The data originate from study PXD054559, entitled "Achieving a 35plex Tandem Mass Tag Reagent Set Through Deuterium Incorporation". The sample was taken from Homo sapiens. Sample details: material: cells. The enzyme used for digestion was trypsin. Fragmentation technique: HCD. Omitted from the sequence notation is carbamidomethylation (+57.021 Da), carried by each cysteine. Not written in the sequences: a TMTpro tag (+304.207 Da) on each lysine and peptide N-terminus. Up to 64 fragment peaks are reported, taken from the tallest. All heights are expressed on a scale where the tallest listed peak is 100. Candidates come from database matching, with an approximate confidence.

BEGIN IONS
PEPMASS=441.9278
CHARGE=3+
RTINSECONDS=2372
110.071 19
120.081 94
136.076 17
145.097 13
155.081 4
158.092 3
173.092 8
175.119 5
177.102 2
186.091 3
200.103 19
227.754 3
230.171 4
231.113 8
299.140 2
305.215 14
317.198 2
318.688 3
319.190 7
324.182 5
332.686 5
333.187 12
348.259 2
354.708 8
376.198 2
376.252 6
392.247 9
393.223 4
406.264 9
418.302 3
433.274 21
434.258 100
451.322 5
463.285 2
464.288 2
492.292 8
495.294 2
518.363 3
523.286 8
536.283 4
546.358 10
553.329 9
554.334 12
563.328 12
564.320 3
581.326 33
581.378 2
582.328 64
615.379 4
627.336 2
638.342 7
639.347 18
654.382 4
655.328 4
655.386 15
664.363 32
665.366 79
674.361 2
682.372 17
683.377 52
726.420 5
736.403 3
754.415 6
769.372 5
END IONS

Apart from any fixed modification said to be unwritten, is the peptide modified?
The answer is no.

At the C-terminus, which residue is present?
R = arginine.

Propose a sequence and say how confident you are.
AGISQAVFAR
Match confidence: 0.99
Alternatives: none

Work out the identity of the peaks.
immonium F: 120.08
y1-NH3: 158.09
y1: 175.12
intact tag: 305.22
a1: 348.26
y3-NH3: 376.20
b1: 376.25
y3: 393.22
b2: 433.27
y4: 492.29
a3: 518.36
b3: 546.36
y5: 563.33
b4-H2O: 615.38
y6-NH3: 674.36

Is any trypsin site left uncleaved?
None present.

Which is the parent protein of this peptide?
DNA-binding protein SATB1 (SATB1, Q01826), residues 386 to 395.

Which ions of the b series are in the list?
b1, b2 and b3.

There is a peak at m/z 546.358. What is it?
m/z 546.358 = b3; the first 3 residues (AGI), charge 1+.